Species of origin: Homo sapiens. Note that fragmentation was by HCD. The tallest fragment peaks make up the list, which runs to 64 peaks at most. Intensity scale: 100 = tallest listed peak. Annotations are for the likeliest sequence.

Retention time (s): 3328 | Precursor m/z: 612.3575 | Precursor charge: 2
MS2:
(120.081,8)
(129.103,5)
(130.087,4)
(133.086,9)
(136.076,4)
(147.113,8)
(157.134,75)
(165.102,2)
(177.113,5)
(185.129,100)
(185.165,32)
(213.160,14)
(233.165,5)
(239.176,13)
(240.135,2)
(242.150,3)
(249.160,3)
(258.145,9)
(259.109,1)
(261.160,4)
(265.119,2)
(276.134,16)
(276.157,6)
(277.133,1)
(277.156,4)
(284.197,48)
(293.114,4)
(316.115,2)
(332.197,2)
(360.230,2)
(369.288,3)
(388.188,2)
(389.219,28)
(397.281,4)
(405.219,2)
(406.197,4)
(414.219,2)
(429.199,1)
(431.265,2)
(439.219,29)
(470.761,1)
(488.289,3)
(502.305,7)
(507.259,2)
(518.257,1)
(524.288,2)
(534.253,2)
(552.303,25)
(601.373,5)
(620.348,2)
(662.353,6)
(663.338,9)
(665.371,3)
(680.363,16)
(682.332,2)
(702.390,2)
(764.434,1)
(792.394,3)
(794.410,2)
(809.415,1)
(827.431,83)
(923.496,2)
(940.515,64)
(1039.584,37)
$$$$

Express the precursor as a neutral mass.
Evaluating 2 × (m/z − 1.00728) gives 1222.700 Da.

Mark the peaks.
185.129 → b_2
827.431 → y_6
157.134 → a_2
940.515 → y_7
284.197 → b_3
1039.584 → y_8
185.165 → internal LV-CO
439.219 → y_3
389.219 → internal IFQ
552.303 → y_4
680.363 → y_5
276.134 → internal FQ
213.160 → internal LV
663.338 → y_5-NH3
258.145 → y_2-H2O
147.113 → y_1
120.081 → immonium F
502.305 → internal IFQL
662.353 → y_5-H2O
276.157 → y_2
129.103 → y_1-H2O
233.165 → internal IF-CO
136.076 → immonium Y
130.087 → y_1-NH3
406.197 → internal LYE
277.156 → internal LY
397.281 → b_4
261.160 → internal IF
293.114 → internal YE
242.150 → internal QL
488.289 → internal VIFQ
369.288 → a_4
249.160 → internal LY-CO
534.253 → internal QLYE
360.230 → internal VIF
265.119 → internal YE-CO
414.219 → y_6^2+
923.496 → y_7-NH3
388.188 → internal LYE-H2O
809.415 → y_6-H2O
470.761 → y_7^2+

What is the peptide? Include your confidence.
ALVIFQLYEK
Assignment confidence: very high
Lower-ranked matches: none